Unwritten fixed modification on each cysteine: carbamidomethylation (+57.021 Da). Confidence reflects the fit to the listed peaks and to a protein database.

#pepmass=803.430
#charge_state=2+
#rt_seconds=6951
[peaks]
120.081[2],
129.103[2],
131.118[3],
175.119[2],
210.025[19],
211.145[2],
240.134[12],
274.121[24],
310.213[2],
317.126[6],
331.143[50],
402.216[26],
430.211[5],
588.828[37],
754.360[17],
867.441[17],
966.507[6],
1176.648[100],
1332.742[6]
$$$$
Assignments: 175.12 is y(1); 754.36 is y(6); 867.44 is y(7); 966.51 is y(8); 1176.65 is y(10); 588.83 is y(10)++; 1332.74 is y(12); 274.12 is b(2); 331.14 is b(3); 430.21 is b(4); 402.22 is a(4); 211.15 is int(PL); 310.21 is int(VPL); 317.13 is int(CGV)
Match: LCGVPLVIHEQNAR [99%]
PTMs: only the fixed ones
Theoretical neutral mass: 1604.8457 Da
Bonds covered: 7 of 13
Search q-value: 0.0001
From protein: UDP-N-acetylglucosamine--N-acetylmuramyl-(pentapeptide) pyrophosphoryl-undecaprenol N-acetylglucosamine transferase (murG, Q88N76)
Neutral mass: 1604.845 Da
Stretches of unproven order: L1-C2, P5-L6, H9-A13

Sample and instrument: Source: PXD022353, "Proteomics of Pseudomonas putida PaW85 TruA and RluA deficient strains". Taxon: Pseudomonas putida KT2440. Sample conditions: strain: PaW85 (KT2440 isogenic); material: whole cells; genotype: truA deletion; medium: M9 glucose + casamino acids; time: mid-log phase. Digested with trypsin. Instrument of acquisition: LTQ Orbitrap XL.